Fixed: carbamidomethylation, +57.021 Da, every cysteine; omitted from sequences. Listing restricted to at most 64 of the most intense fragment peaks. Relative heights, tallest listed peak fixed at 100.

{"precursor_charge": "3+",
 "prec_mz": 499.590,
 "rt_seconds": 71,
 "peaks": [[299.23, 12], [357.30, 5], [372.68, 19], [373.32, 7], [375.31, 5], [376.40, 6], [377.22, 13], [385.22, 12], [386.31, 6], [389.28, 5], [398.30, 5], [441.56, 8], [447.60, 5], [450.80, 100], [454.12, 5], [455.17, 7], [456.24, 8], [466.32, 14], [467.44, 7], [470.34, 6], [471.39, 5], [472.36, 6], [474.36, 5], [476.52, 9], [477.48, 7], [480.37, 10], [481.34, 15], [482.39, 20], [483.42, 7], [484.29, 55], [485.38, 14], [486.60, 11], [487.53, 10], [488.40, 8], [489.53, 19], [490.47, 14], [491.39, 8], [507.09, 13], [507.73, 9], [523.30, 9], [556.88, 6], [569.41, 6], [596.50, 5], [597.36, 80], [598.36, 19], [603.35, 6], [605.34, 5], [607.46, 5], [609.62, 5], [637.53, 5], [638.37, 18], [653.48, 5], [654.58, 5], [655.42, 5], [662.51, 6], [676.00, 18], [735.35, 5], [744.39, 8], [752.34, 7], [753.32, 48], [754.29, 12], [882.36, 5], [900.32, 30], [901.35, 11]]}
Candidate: VGDIVIFN(+0.98)DGYGVK
Match confidence: very high, 99%
Molecular formula: C69H105N15O22
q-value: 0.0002
Annotation:
372.68 → b(7)++
377.22 → y(7)++
385.22 → b(4)+
450.80 → y(8)++
466.32 → y(4)+
484.29 → b(5)+
485.38 → b(5)+ M+1
523.30 → y(5)+
556.88 → y(10)++
597.36 → b(6)+
598.36 → b(6)+ M+1
638.37 → y(6)+
676.00 → b(13)++
735.35 → y(7)-H2O+
744.39 → b(7)+
753.32 → y(7)+
754.29 → y(7)+ M+1
882.36 → y(8)-H2O+
900.32 → y(8)+
901.35 → y(8)+ M+1

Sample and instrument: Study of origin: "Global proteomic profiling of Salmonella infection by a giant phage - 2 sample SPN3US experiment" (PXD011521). The study profiles the proteome of Salmonella enterica serovar Typhimurium cells infected with the giant phage SPN3US. It compares them with an uninfected culture at 20 minutes post infection. Each sample's gel lane was cut into six slices that were analysed separately. Proteolytic enzyme: trypsin. The peptides were measured on LTQ Orbitrap Velos. MS2 resolution: low (0.5 m/z tolerance).